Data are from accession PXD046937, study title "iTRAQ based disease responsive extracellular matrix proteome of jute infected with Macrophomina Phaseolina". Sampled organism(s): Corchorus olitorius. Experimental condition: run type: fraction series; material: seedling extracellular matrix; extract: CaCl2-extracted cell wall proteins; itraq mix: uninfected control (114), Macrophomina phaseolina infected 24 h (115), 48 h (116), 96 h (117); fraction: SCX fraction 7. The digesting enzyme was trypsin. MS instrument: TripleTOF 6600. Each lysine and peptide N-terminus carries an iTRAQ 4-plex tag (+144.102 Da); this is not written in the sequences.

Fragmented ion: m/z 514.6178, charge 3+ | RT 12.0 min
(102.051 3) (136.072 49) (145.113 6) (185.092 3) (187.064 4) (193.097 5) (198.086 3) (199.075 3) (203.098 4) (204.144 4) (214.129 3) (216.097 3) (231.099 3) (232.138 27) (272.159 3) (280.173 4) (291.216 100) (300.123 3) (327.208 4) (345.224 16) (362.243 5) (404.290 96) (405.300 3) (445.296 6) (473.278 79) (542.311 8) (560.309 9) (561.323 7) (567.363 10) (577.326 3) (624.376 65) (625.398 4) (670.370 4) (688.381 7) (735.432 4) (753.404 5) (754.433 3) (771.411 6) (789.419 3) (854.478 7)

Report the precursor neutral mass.
Neutral mass: 1540.832 Da; formula: (m/z − 1.00728) × 3.

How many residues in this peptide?
It contains 11 residues.

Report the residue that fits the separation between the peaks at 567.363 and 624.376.
The two peaks differ by 57.013; this matches glycine (G), residue mass 57.021.

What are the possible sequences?
- SIQSQTEGYLK | 99%

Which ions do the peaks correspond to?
{"y1": 291.22, "y2": 404.29, "b3": 473.28, "y4": 624.38, "imm(Y)": 136.07, "b1": 232.14, "b2": 345.22, "y3": 567.36, "b4": 560.31, "b4-H2O": 542.31, "y6": 854.48, "b5": 688.38, "b6-H2O": 771.41, "a3": 445.30, "y5": 753.40, "b5-H2O": 670.37, "y5-H2O": 735.43, "TE-CO internal": 203.10, "b2-H2O": 327.21, "a1": 204.14, "imm(E)": 102.05, "y2 13C": 405.30, "b6": 789.42, "QS-H2O internal": 198.09, "QS internal": 216.10, "TE internal": 231.10}

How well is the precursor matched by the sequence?
The expected m/z is 514.6186, making the error -1.6 ppm.